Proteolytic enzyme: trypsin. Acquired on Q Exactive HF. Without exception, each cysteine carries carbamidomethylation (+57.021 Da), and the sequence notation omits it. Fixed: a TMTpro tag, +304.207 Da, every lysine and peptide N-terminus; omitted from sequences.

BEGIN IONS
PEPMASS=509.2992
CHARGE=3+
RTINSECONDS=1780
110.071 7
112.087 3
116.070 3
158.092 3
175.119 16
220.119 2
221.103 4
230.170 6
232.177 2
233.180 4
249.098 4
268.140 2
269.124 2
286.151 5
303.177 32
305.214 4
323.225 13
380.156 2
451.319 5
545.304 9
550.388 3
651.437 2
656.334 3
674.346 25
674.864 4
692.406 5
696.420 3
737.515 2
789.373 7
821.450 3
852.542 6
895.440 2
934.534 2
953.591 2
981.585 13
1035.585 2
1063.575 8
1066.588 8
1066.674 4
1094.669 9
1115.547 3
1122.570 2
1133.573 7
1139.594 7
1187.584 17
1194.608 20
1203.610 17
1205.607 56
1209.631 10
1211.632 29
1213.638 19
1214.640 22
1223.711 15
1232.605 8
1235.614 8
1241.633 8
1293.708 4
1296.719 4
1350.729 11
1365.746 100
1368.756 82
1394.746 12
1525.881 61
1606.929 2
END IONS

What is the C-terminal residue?
Arginine (R).

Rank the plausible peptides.
#1 KDELEQR: 99%

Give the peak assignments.
112.087 -> R-NH3 immonium; 158.092 -> y1-NH3+; 175.119 -> y1+; 286.151 -> y2-NH3+; 303.177 -> y2+; 305.214 -> whole tag; 545.304 -> y4+; 656.334 -> y5-H2O+; 674.346 -> y5+; 737.515 -> b1+; 789.373 -> y6+; 852.542 -> b2+; 953.591 -> a3+; 981.585 -> b3+; 1066.674 -> a4+; 1094.669 -> b4+; 1223.711 -> b5+; 1525.881 -> parent+